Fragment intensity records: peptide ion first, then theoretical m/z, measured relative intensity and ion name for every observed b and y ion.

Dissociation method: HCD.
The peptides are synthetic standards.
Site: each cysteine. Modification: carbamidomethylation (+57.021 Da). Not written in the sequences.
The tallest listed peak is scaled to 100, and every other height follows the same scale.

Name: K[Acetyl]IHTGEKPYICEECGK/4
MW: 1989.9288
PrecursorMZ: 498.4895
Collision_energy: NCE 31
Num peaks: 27
147.113 20 y1
204.134 29 y2
211.132 2 b3^2
284.197 7 b2
364.165 64 y3
366.198 3 b9^3
391.644 18 y6^2
403.892 3 b10^3
418.735 3 b7^2
421.256 32 b3
467.261 8 b8^2
493.208 57 y4
522.303 4 b4
548.793 48 b9^2
569.920 16 y14^3
578.244 4 y9^2
579.325 3 b5
605.335 40 b10^2
622.250 77 y5
685.350 10 b11^2
708.367 25 b6
735.324 8 y12^2
782.281 100 y6
785.847 12 y13^2
836.462 16 b7
895.365 12 y7
1155.481 14 y9

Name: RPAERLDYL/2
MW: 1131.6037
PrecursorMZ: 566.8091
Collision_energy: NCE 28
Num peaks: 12
132.102 3 y1
254.161 2 b2
295.165 4 y2
305.675 3 b5^2
362.217 2 b6^2
419.730 100 b7^2
454.241 3 b4
488.759 4 y8^2
501.262 9 b8^2
679.377 2 y5
879.457 2 y7
976.510 16 y8

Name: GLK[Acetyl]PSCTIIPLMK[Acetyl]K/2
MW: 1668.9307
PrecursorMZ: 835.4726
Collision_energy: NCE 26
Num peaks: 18
147.113 2 y1
171.113 6 b2
317.218 5 y2
341.218 56 b3
448.259 5 y3
658.396 54 y5
665.367 43 y11^2
685.334 1 b6
750.420 36 y12^2
771.480 12 y6
786.381 2 b7
884.564 4 y7
899.466 3 b8
985.611 6 y8
1012.550 8 b9
1145.642 5 y9
1232.674 5 y10
1329.727 100 y11

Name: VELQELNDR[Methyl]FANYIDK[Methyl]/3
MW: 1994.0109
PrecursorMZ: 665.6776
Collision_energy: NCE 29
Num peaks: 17
161.128 5 y1
229.118 45 b2
276.155 2 y2
342.202 4 b3
389.239 1 y3
527.788 4 y8^2
585.301 2 y9^2
642.323 10 y10^2
666.346 3 y5
698.865 19 y11^2
737.383 1 y6
763.386 46 y12^2
827.415 48 y13^2
883.957 100 y14^2
884.451 89 y7
948.479 26 y15^2
1054.568 1 y8

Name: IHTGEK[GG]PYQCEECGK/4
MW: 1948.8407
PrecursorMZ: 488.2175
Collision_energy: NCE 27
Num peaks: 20
147.113 14 y1
204.134 25 y2
251.150 53 b2
352.198 11 b3
364.165 49 y3
390.196 9 b9^3
390.704 62 b6^2
391.644 14 y6^2
409.219 6 b4
439.230 25 b7^2
493.208 74 y4
520.762 46 b8^2
538.262 25 b5
584.791 29 b9^2
585.731 100 y9^2
622.250 51 y5
706.800 9 y10^2
780.400 28 b6
782.281 97 y6
910.339 12 y7